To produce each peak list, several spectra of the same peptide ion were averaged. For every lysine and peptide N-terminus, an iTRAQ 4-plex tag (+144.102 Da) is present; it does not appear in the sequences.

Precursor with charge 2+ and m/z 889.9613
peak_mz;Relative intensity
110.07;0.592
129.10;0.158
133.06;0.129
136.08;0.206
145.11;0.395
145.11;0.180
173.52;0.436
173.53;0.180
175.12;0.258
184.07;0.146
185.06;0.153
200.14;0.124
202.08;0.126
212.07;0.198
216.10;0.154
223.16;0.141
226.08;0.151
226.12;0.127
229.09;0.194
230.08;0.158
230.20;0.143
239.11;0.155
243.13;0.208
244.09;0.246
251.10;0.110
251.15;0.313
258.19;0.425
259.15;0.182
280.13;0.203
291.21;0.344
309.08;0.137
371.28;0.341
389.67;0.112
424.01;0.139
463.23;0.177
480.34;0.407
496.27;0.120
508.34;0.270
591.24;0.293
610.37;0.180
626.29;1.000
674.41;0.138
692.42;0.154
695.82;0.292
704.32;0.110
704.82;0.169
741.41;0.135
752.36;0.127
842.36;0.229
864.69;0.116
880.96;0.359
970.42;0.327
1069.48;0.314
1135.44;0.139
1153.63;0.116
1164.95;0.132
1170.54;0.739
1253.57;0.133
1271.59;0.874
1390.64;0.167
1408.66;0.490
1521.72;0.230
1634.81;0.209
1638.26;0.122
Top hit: ILHTTVQTDYSSNR
Match confidence: 99%
Monoisotopic mass: 1777.9081 Da
Matched intensity: 64%
Order taken from the database: T8-D9, S11-N13
Ions assigned:
* 110.07 = imm. H
* 136.08 = imm. Y
* 145.11 = tag ion
* 175.12 = y1
* 184.07 = int SN-H2O
* 202.08 = int SN
* 223.16 = int LH-CO
* 230.20 = a1
* 239.11 = int HT
* 251.10 = int YS
* 251.15 = int LH
* 258.19 = b1
* 371.28 = b2
* 463.23 = y4
* 480.34 = a3
* 508.34 = b3
* 626.29 = y5
* 692.42 = b5-H2O
* 695.82 = y12-H2O²⁺
* 704.82 = y12²⁺
* 752.36 = y13-H2O²⁺
* 842.36 = y7
* 880.96 = precursor-H2O²⁺
* 970.42 = y8
* 1069.48 = y9
* 1153.63 = b9
* 1170.54 = y10
* 1253.57 = y11-H2O
* 1271.59 = y11
* 1390.64 = y12-H2O
* 1408.66 = y12
* 1521.72 = y13

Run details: The origin of the sample is Plasmodium falciparum. Fragmented by HCD.